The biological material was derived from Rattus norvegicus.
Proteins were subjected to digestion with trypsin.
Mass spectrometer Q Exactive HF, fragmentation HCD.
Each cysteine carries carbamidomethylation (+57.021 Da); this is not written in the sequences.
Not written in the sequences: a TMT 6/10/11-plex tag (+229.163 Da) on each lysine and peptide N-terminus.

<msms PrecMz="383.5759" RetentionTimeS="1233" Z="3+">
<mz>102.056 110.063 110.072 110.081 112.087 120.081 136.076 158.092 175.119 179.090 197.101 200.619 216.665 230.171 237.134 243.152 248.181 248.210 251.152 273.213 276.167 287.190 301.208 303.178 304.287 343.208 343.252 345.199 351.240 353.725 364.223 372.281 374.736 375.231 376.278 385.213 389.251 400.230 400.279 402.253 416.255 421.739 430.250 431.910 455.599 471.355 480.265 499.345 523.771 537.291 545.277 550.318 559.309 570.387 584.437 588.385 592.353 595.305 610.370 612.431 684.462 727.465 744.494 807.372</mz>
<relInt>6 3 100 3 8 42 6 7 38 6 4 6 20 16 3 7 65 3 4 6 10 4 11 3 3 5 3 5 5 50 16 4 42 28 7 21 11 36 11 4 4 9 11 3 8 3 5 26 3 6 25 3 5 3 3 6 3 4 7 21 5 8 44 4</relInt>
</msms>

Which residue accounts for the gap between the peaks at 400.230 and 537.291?
Observed 137.061, residue mass 137.059, matched to histidine (H).

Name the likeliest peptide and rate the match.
{"GIVLHPQR": "near certain, 99%"}

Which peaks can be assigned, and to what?
H immonium 110.072 | R-NH3 immonium 112.087 | y1-NH3 158.092 | y1 175.119 | y3++ 200.619 | whole tag 230.171 | b1 287.190 | y2 303.178 | a2 372.281 | y6++ 375.231 | y3 400.230 | b2 400.279 | a3 471.355 | b3 499.345 | y4 537.291 | a4 584.437 | b4 612.431

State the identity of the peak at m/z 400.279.
m/z 400.279 is b2: the first 2 residues (GI), charge 1+.

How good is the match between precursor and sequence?
Calculated m/z 383.5749 implies an error of +2.6 ppm.

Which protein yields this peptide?
Low-density lipoprotein receptor-related protein 2 (Lrp2, P98158), residues 3327 to 3334.

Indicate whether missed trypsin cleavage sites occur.
None present.